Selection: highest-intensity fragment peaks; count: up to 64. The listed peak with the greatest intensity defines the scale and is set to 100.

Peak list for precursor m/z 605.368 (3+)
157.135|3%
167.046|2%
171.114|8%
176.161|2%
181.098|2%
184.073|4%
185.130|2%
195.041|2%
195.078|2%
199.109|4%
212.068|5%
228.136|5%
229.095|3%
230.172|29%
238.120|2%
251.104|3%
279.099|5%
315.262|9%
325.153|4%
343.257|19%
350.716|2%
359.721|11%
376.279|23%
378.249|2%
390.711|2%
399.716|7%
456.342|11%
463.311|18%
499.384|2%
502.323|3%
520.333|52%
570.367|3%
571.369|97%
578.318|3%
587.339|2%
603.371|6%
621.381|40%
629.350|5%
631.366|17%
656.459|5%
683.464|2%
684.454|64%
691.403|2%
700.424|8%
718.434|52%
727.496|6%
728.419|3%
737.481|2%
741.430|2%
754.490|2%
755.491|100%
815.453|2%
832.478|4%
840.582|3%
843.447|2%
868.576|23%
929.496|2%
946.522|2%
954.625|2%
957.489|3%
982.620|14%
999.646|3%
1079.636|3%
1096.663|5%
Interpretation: [TMT6plex]-IIDIALNNPTGSK[TMT6plex] 0.99
PTMs: a TMT 6/10/11-plex tag on the N-terminus and a TMT 6/10/11-plex tag on K13
Calculated monoisotopic mass: 1813.0715 Da
Bond coverage: 12 of 12
Protein's organism: Desulfitobacterium hafniense
Observed mass: 1813.082 Da
Fragment matches: 755.491 b5; 571.369 b3; 684.454 b4; 718.434 y5; 520.333 y3; 621.381 y4; 230.172 tag ion; 868.576 b6; 376.279 y1; 343.257 b1; 463.311 y2; 982.620 b7; 359.721 y5^2; 456.342 b2; 315.262 a1; 700.424 y5-H2O; 171.114 int PT-CO; 603.371 y4-H2O; 727.496 a5; 228.136 int LN; 656.459 a4; 1096.663 b8; 199.109 int PT; 832.478 y6; 1079.636 b8-NH3; 229.095 int NN; 502.323 y3-H2O; 840.582 a6; 157.135 int IA-CO; 929.496 y7-NH3; 815.453 y6-NH3; 946.522 y7; 954.625 a7; 737.481 b5-H2O; 350.716 y5-H2O^2; 185.130 int IA; 181.098 int PT-H2O

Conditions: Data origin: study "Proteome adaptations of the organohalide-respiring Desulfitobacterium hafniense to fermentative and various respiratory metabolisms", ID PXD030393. Source species: Desulfitobacterium hafniense DCB-2. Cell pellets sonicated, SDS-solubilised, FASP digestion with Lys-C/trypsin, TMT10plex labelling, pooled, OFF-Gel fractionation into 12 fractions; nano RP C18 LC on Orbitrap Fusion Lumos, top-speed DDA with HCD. Sample conditions: strain: DCB-2; material: cells; extract: OFF-Gel peptide fraction; fraction: 07. Cleavage enzyme: trypsin. Mass spectrometer Orbitrap Fusion Lumos, fragmentation HCD.